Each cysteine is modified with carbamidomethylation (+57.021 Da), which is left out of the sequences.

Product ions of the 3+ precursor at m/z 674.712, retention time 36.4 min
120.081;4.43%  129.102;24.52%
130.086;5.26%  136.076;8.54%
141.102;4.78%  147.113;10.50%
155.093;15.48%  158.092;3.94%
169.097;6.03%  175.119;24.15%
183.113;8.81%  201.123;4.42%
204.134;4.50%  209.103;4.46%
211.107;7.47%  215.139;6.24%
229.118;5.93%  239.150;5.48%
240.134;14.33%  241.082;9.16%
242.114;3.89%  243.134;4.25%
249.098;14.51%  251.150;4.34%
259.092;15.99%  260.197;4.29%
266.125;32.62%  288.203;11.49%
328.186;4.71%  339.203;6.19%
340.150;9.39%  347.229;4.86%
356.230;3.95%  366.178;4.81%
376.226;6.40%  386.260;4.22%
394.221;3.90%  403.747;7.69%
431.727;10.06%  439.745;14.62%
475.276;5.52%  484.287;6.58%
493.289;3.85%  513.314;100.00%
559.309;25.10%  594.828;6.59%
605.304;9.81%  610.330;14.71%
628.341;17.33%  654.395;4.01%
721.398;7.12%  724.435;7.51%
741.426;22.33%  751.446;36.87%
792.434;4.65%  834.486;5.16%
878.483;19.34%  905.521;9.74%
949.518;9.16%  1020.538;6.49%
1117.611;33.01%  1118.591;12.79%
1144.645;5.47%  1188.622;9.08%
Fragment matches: 175.119: y1 | 288.203: y2 | 513.314: y4 | 628.341: y5 | 741.426: y6 | 878.483: y7 | 439.745: y7 2+ | 949.518: y8 | 1117.611: y10 | 559.309: y10 2+ | 594.828: y11 2+ | 266.125: b2 | 394.221: b3 | 493.289: b4 | 721.398: b6 | 834.486: b7 | 905.521: b8 | 1144.645: b11 | 158.092: y1-NH3 | 610.330: y5-H2O | 249.098: b2-NH3 | 475.276: b4-H2O | 141.102: internal-AP-CO | 169.097: internal-AP | 201.123: internal-VE-CO | 209.103: internal-AH | 211.107: internal-VE-H2O | 215.139: internal-EI-CO | 229.118: internal-VE | 240.134: internal-APA | 243.134: internal-EI | 251.150: internal-HL | 328.186: internal-VVE | 339.203: internal-PQL | 356.230: internal-QKV | 366.178: internal-HLD | 605.304: internal-PAAHLD
Call: HQKVVEIAPAAHLDPQLR, 0.99
Elemental formula: C90H148N28O25 | Monoisotopic mass: 2021.1170 Da | Source protein: Pyruvate carboxylase, mitochondrial (PC, P11498) | Position in protein: 271-288 | Species: Homo sapiens | Measured neutral mass: 2021.114 Da

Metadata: Species sampled: Homo sapiens. Sample details: clinical group: histologically normal; time: fetal; material: liver; extract: basic reversed-phase peptide fractionation; method: basic reversed-phase fractionation, LTQ Orbitrap Elite; fraction: 14. Cleavage enzyme: trypsin. Precursor fragmentation: HCD.